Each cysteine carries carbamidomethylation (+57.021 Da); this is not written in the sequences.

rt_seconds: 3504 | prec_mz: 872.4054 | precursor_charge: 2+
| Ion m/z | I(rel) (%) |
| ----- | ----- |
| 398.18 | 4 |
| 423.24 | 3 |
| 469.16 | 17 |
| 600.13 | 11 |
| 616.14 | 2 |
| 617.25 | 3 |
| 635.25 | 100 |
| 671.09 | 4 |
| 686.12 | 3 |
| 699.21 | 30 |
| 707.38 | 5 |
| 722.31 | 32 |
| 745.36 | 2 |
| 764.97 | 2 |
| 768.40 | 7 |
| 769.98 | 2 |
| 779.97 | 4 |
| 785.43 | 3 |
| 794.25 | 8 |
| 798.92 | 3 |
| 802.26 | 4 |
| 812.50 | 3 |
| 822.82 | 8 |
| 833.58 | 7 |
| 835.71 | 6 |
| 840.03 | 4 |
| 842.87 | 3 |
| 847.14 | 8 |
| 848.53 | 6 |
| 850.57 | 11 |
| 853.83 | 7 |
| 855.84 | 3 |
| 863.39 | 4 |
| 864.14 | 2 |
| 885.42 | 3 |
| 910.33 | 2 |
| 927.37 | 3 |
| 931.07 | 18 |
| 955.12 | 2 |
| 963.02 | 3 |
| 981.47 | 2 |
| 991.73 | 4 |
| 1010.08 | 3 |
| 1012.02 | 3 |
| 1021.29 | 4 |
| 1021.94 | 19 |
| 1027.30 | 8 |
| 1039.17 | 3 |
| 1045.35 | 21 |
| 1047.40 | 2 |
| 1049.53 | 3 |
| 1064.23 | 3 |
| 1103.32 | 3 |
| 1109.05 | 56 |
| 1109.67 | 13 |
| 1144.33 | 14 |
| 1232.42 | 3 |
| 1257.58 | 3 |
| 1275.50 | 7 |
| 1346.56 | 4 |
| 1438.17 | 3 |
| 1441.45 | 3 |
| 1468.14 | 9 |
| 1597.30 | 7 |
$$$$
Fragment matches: y3 +FEK = 423.24; y5 +PD = 635.25; y6 +S = 722.31; y7 +Y = 885.42; y8 +C = 1045.35; y9 +V = 1144.33; y10 +M = 1275.50; y11 +A = 1346.56; y13++ +QL = 794.25; b3 +[Carbamyl]-IQL = 398.18; b4 +A = 469.16; b5 +M = 600.13; b6 +V = 699.21; b9 +CYS = 1109.67; y5-H2O = 617.25; y8-H2O = 1027.30; y12-H2O = 1441.45; parent-H2O++ = 863.39
Candidate: [Carbamyl]-IQLAMVCYSPDFEK - probable
Formula: C77H118N18O24S2
Monoisotopic mass: 1742.8008 Da
Share of listed intensity explained: 51%
Protein's organism: Mus musculus
Measured neutral mass: 1742.796 Da

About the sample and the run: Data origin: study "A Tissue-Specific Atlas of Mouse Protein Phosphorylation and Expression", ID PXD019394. Taxon: Mus musculus. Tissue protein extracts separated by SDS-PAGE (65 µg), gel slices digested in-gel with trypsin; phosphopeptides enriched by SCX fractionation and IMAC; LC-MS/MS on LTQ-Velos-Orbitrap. Experimental condition: run type: fraction series; material: testis; extract: phosphopeptides, SCX-IMAC enrichment; fraction: 2. The digesting enzyme was trypsin. Fragmentation technique: CID. Fragment tolerance: 0.5 m/z.